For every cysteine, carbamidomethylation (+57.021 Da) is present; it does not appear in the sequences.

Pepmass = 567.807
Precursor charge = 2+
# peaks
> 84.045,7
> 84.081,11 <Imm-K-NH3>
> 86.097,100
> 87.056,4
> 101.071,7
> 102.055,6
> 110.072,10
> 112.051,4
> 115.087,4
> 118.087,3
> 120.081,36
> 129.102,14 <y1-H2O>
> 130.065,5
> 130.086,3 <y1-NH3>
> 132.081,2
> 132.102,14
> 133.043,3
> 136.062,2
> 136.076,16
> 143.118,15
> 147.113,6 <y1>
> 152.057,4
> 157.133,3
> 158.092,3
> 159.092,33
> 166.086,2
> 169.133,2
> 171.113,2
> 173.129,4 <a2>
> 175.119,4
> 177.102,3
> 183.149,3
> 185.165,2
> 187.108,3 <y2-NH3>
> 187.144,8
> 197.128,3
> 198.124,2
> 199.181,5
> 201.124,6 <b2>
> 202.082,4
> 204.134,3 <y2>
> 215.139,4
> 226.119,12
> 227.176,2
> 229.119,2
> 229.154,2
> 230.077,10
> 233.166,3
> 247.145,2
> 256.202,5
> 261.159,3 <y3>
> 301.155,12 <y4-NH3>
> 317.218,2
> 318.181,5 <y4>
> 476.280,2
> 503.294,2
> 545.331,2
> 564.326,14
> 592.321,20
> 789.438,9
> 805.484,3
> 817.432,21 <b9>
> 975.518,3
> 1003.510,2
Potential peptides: {"TVTTSGAKAGGGK": "high"}
Mods: none
Share of listed intensity explained: 18%
Bonds covered: 5 of 12
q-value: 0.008
From protein: Arf-GAP with GTPase, ANK repeat and PH domain-containing protein 2 (Agap2, Q3UHD9)
Location: 192-204
Order taken from the database: T1-V2, T3-A9

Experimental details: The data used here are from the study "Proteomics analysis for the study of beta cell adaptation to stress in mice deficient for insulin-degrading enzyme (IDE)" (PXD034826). Taxonomy: Mus musculus. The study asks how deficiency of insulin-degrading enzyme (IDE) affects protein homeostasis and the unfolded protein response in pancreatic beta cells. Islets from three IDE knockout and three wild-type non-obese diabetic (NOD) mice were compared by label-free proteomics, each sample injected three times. Proteins were proteolysed with trypsin. Instrument for these spectra: timsTOF. Fragment m/z values are singly charged equivalents where a charge could be assigned, and as recorded otherwise.